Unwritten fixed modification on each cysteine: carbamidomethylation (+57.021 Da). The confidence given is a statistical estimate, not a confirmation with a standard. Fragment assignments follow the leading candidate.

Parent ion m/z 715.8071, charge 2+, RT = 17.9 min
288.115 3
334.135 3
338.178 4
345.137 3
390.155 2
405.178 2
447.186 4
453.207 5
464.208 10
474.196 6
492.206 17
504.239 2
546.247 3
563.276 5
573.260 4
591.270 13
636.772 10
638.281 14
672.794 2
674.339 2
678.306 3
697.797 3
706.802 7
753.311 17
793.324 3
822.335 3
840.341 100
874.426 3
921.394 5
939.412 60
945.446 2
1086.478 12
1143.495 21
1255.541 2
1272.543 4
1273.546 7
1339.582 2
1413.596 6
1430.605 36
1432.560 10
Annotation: b3 at 288.115; int. EGF at 334.135; y2 at 338.178; b4 at 345.137; y3 at 453.207; a5 at 464.208; b5-H2O at 474.196; b5 at 492.206; a6 at 563.276; b6-H2O at 573.260; b6 at 591.270; y11(2+) at 636.772; y5 at 638.281; b7 at 678.306; p-H2O(2+) at 706.802; y6 at 753.311; b8 at 793.324; y7-H2O at 822.335; y7 at 840.341; y8-H2O at 921.394; y8 at 939.412; y9 at 1086.478; y10 at 1143.495; y11 at 1272.543; p at 1430.605
Putative peptide: SAEGFVSDGQDYR - firm
Molecular formula: C60H87N17O24 | Intensity explained: 88% | Backbone bonds with an ion: 9 of 12 | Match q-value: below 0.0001 | Protein match: asparaginase (PDIGIT_LOCUS1742, A0A9W4U5G2) | Organism: Periconia digitata | Measured neutral mass: 1429.600 Da | Order not fixed by the main ion series: S1-A2, G9-Q10, Y12-R13

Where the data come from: Organism of origin: Periconia digitata. The sample: strain: Y3 (CNCM I-4278); material: mycelium. Digested with trypsin. Tandem mass spectra were obtained on timsTOF Pro.